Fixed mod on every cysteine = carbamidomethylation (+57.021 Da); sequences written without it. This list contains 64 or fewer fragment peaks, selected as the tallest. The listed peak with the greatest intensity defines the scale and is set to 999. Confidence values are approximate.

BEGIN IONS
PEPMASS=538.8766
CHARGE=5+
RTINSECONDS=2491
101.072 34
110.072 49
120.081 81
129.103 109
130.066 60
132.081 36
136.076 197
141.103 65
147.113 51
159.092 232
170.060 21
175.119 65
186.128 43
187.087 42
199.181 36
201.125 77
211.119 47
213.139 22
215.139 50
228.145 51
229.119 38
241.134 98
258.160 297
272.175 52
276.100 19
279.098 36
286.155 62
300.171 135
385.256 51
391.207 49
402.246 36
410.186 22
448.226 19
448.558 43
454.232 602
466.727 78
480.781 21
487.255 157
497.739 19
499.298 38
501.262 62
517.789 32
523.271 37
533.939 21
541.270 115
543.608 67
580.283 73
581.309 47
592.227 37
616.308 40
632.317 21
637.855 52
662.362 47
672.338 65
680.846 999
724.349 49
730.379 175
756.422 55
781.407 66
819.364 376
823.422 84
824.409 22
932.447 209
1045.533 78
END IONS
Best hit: ARPSEYDLLWVPGRGPDGNAHNLR - 90%
Calculated mass: 2689.3473 Da | Share of listed intensity explained: 77% | Bond coverage: 11 of 23 | Organism: Homo sapiens | Observed mass: 2689.347 Da
Labelled peaks: 110.072 = immonium H, 136.076 = immonium Y, 159.092 = immonium W, 175.119 = y1, 201.125 = int. DL-CO, 211.119 = b2-NH3, 228.145 = b2, 229.119 = int. DL, 258.160 = int. WV-CO, 272.175 = int. LW-CO, 279.098 = int. YD, 286.155 = int. WV, 300.171 = int. LW, 391.207 = y7++, 402.246 = y3, 410.186 = b7++, 454.232 = y13+++, 466.727 = b8++, 487.255 = y14+++, 523.271 = b9++, 541.270 = b5, 580.283 = int. PGRGPD, 592.227 = int. PSEYD, 616.308 = b10++, 632.317 = y12++, 672.338 = y13-NH3++, 680.846 = y13++, 730.379 = y14++, 781.407 = y7, 819.364 = b7, 823.422 = y15++, 932.447 = b8, 1045.533 = b9

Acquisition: This sample is of Homo sapiens origin. Conditions of this sample: strain: HEK293T; medium: DMEM with 10% fetal calf serum and 2 mM glutamine; method: Q Exactive, HCD, label-free. The digest was prepared with trypsin. The spectra were recorded with HCD fragmentation.